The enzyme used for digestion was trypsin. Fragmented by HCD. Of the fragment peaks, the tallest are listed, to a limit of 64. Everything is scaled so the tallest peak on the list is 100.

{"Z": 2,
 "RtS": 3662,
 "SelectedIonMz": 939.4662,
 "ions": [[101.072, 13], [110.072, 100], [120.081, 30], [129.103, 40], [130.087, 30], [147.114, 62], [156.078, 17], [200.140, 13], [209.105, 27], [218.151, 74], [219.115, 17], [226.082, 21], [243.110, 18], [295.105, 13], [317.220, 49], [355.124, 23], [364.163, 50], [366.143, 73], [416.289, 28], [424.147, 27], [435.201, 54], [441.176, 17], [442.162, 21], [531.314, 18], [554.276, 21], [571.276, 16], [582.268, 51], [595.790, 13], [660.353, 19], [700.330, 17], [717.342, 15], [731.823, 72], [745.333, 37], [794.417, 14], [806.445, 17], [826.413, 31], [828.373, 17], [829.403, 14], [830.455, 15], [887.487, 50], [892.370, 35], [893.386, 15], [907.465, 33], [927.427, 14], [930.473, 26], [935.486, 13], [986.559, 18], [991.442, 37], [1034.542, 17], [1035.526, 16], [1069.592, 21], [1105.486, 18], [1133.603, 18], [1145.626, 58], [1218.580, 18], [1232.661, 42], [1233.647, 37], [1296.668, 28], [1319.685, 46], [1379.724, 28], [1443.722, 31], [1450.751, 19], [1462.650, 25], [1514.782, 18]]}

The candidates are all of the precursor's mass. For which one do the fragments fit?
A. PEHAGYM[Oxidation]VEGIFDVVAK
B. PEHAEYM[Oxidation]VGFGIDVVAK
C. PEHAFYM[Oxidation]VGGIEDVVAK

Option: C; peptide: PEHAFYM[Oxidation]VGGIEDVVAK.

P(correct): 0.99
Peaks accounted for: [(147.11, "y1"), (218.15, "y2"), (317.22, "y3"), (416.29, "y4"), (531.31, "y5"), (660.35, "y6"), (830.46, "y8"), (887.49, "y9"), (986.56, "y10"), (1133.60, "y11"), (1296.67, "y12"), (1443.72, "y13"), (1514.78, "y14"), (826.41, "y15(2+)"), (364.16, "b3"), (435.20, "b4"), (582.27, "b5"), (745.33, "b6"), (892.37, "b7"), (991.44, "b8"), (1105.49, "b10"), (1218.58, "b11"), (1462.65, "b13"), (731.82, "b13(2+)"), (129.10, "y1-H2O"), (130.09, "y1-NH3"), (200.14, "y2-H2O"), (1069.59, "y11-CH4SO"), (1232.66, "y12-CH4SO"), (1379.72, "y13-CH4SO"), (794.42, "y15-CH4SO(2+)"), (828.37, "b7-CH4SO"), (554.28, "a5"), (717.34, "a6"), (907.47, "precursor-CH4SO(2+)"), (209.11, "int(HA)"), (219.12, "int(AF)"), (110.07, "H immonium"), (120.08, "F immonium")]